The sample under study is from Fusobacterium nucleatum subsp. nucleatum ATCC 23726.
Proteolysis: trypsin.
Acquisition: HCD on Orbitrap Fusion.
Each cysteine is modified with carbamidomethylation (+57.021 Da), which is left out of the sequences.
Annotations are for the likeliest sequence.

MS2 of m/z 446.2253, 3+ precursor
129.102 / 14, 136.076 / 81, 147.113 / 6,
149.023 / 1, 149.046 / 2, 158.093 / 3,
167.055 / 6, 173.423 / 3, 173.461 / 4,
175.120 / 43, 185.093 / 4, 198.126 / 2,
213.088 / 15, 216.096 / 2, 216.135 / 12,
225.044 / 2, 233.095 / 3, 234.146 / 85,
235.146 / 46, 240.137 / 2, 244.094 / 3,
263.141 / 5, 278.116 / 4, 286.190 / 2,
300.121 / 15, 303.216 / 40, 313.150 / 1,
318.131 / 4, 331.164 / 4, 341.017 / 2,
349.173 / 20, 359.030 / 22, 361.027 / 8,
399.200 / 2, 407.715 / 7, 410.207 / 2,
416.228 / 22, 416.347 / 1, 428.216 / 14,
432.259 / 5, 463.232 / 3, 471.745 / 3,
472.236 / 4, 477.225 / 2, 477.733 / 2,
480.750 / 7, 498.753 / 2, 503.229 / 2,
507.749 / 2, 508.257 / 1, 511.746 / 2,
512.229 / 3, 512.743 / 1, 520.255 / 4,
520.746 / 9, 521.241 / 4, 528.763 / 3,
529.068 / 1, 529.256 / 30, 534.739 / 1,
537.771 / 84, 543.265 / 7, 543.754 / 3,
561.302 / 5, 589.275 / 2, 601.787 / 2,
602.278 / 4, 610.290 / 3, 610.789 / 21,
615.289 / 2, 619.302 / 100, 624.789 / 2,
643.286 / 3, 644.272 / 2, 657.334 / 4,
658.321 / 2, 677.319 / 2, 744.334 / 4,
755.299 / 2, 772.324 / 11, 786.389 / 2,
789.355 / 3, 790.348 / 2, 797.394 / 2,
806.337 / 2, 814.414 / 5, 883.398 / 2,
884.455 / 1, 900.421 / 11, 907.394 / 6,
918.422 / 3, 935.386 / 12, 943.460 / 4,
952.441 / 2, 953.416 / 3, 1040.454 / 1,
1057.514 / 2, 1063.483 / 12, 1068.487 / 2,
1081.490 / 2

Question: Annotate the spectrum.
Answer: 136.076 is Y immonium, 158.093 is y1-NH3, 175.120 is y1, 235.146 is a2, 244.094 is int NE, 263.141 is b2, 278.116 is int YN, 286.190 is y2-NH3, 303.216 is y2, 407.715 is y6-NH3++, 416.228 is y6++, 432.259 is y3, 471.745 is y7-H2O++, 472.236 is y7-NH3++, 480.750 is y7++, 528.763 is y8-H2O++, 529.256 is y8-NH3++, 537.771 is y8++, 561.302 is y4, 610.789 is y9-NH3++, 619.302 is y9++, 814.414 is y6-NH3, 943.460 is y7-NH3, 1057.514 is y8-NH3

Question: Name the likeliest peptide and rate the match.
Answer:
1. VYNENREEKR	firm

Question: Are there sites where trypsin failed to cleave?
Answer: 2 found, after R6 and K9.

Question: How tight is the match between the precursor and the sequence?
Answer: Expected m/z 446.2250; deviation +0.7 ppm.